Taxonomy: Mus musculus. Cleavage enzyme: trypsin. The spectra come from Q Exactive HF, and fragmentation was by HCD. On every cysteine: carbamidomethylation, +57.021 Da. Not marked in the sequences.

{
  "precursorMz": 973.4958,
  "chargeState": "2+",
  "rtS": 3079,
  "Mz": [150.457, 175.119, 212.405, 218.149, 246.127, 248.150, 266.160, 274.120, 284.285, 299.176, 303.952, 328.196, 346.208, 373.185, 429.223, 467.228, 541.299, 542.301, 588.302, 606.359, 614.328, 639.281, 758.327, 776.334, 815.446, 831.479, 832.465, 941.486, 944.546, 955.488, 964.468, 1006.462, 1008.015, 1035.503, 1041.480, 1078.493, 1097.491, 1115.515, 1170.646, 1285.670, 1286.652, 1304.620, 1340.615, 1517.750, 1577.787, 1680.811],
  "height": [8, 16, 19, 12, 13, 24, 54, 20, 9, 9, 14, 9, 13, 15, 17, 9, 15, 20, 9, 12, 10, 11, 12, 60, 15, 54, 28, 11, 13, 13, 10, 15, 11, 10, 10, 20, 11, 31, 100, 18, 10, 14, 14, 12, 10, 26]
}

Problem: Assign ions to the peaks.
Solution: y2 +AK at 218.149, y3 +Q at 346.208, y5 +FI at 606.359, y7 +PQ at 831.479, y8 +L at 944.546, y10 +PE at 1170.646, y11 +D at 1285.670, y13 +TM at 1517.750, y14 +Y at 1680.811, b2 +HK at 266.160, b3 +Y at 429.223, b6 +TMD at 776.334, b9 +PEL at 1115.515, b11 +PQ at 1340.615, y3-18 at 328.196, b2-18 at 248.150, b6-18 at 758.327, b9-18 at 1097.491, internal-PQF at 373.185, internal-PQFIQ at 614.328

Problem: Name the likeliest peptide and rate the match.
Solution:
- HKYTMDPELPQFIQAK 99%

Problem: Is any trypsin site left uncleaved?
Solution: 1, on the C-terminal side of K2.

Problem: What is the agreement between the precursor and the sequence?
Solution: The calculated m/z comes out at 973.4957, for an error of +0.1 ppm.

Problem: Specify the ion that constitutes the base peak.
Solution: Ion: y10. m/z: 1170.646. Corresponds to the last 10 residues (PELPQFIQAK), charge 1+.

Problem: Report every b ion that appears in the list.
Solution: b2, b3, b6, b9 and b11.